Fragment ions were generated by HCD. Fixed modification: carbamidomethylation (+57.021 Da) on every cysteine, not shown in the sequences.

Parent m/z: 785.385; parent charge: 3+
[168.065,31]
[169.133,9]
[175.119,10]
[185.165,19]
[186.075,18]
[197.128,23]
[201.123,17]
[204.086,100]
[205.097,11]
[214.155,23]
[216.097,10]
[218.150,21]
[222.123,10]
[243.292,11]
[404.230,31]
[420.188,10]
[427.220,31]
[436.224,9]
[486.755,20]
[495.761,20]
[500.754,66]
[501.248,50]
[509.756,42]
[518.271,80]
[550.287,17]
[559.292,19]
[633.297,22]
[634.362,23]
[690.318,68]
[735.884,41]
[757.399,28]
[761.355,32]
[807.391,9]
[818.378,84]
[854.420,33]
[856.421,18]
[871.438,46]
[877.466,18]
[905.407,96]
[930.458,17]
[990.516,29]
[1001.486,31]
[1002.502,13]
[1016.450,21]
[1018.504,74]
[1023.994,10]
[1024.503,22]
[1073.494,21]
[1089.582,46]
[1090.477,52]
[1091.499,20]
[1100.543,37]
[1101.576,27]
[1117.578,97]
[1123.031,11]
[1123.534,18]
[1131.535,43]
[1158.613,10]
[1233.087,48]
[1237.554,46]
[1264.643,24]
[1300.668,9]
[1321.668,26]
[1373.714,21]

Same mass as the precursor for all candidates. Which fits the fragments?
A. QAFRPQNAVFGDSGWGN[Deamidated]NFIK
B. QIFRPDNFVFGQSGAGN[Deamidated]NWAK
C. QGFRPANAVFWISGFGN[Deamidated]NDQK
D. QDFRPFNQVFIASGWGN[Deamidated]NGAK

It is B, QIFRPDNFVFGQSGAGN[Deamidated]NWAK.

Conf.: 0.98
Labelled peaks:
mz,ion
201.12,y2-NH3
205.10,int FG
214.16,a2
216.10,int QS
218.15,y2
404.23,y3
420.19,int FGQS
427.22,b7-H2O++
436.22,b7++
500.75,b8-H2O++
501.25,y4-NH3
509.76,b8++
518.27,y4
550.29,b9-H2O++
559.29,b9++
633.30,y5
690.32,y6
757.40,b6
761.36,y7
818.38,y8
854.42,b7-NH3
871.44,b7
905.41,y9
990.52,a8
1001.49,b8-NH3
1016.45,y10-NH3
1018.50,b8
1089.58,a9
1090.48,y11
1100.54,b9-NH3
1117.58,b9
1237.55,y12
1264.64,b10
1321.67,b11